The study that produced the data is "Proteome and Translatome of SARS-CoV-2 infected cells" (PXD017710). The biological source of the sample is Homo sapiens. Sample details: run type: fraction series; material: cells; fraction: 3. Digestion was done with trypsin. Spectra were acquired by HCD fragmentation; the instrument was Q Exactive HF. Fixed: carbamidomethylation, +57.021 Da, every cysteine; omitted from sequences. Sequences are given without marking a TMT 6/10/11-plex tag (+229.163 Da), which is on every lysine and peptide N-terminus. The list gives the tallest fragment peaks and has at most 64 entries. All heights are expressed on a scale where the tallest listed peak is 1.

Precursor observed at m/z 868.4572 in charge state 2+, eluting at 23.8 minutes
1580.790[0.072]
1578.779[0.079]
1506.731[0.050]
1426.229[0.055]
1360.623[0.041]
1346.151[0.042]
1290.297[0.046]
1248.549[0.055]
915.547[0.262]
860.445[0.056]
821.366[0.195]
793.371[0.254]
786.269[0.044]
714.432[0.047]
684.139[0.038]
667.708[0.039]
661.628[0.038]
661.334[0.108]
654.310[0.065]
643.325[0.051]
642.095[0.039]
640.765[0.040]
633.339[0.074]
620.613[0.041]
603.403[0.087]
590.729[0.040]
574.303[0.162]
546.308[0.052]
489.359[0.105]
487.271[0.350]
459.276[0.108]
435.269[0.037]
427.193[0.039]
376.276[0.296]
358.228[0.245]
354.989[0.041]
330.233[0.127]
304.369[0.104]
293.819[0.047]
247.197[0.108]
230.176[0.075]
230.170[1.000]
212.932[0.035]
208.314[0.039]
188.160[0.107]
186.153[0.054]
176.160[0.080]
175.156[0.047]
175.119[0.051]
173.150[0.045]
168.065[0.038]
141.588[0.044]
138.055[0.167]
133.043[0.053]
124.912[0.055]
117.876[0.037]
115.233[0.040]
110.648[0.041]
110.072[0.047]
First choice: QESSCPSQNLK
Confidence in the match: 99%
Modifications: only the fixed ones | Cleavages seen: 8 of 10 | Source protein: DCC-interacting protein 13-beta (APPL2, Q8NEU8) | Species: Homo sapiens
Peaks accounted for:
1580.790[0.072] ?
1578.779[0.079] ?
1506.731[0.050] ?
1426.229[0.055] ?
1360.623[0.041] ?
1346.151[0.042] ?
1290.297[0.046] ?
1248.549[0.055] ?
915.547[0.262] y_6
860.445[0.056] ?
821.366[0.195] b_5
793.371[0.254] a_5
786.269[0.044] ?
714.432[0.047] y_4-NH3
684.139[0.038] ?
667.708[0.039] ?
661.628[0.038] ?
661.334[0.108] b_4
654.310[0.065] ?
643.325[0.051] b_4-H2O
642.095[0.039] ?
640.765[0.040] ?
633.339[0.074] a_4
620.613[0.041] ?
603.403[0.087] y_3
590.729[0.040] ?
574.303[0.162] b_3
546.308[0.052] a_3
489.359[0.105] y_2
487.271[0.350] b_2
459.276[0.108] a_2
435.269[0.037] ?
427.193[0.039] int. PSQN
376.276[0.296] y_1
358.228[0.245] b_1
354.989[0.041] ?
330.233[0.127] a_1
304.369[0.104] ?
293.819[0.047] ?
247.197[0.108] ?
230.176[0.075] ?
230.170[1.000] intact tag
212.932[0.035] ?
208.314[0.039] ?
188.160[0.107] ?
186.153[0.054] ?
176.160[0.080] ?
175.156[0.047] ?
175.119[0.051] ?
173.150[0.045] ?
168.065[0.038] ?
141.588[0.044] ?
138.055[0.167] ?
133.043[0.053] imm(C(cam))
124.912[0.055] ?
117.876[0.037] ?
115.233[0.040] ?
110.648[0.041] ?
110.072[0.047] ?